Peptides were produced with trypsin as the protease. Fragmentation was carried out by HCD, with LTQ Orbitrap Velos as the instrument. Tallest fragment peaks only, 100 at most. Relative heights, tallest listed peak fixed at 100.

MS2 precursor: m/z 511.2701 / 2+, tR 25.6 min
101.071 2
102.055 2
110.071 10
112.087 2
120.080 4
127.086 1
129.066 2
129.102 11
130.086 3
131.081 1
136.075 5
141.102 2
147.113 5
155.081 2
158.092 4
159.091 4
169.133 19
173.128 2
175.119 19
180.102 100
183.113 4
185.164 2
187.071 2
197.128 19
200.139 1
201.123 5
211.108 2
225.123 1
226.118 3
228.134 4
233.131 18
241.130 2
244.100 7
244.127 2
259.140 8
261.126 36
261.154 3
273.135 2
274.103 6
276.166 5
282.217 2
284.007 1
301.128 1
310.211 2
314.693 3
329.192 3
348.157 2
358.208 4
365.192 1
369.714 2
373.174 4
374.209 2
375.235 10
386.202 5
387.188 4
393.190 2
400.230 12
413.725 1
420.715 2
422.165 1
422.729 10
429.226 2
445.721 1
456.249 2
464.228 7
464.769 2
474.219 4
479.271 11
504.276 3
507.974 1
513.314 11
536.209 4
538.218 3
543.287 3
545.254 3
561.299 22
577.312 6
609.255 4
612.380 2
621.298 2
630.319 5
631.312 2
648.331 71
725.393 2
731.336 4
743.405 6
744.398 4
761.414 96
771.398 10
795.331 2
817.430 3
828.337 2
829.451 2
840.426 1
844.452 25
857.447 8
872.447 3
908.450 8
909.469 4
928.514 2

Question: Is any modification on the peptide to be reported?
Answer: Yes; oxidation on M2.

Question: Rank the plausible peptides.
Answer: IM(ox)LSGEVTR
P(correct): 0.99

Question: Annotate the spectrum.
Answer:
ion	m/z
imm E	102.055
imm R-NH3	112.087
y_1-NH3	158.092
int LS-CO	173.128
y_1	175.119
int LS-H2O	183.113
int GE	187.071
b_2-CH4SO	197.128
int LS	201.123
a_2	233.131
y_4-NH3(2+)	244.127
y_2-NH3	259.140
b_2	261.126
int SGE	274.103
y_2	276.166
b_3-CH4SO	310.211
int M(ox)LS	348.157
y_3-NH3	358.208
int SGEV	373.174
b_3	374.209
y_3	375.235
int LSGE	387.188
y_8-H2O(2+)	445.721
p-CH4SO(2+)	479.271
y_4	504.276
y_5-H2O	543.287
y_5	561.299
y_6-H2O	630.319
y_6	648.331
y_7-H2O	743.405
y_7	761.414
y_8-CH4SO	844.452
y_8	908.450
Apparently also in the isolation window: KREELSNVLAAM(ox)R (3+, m/z 511.61): y_3 393.190, y_4 464.228, y_5 577.312, b_7 857.447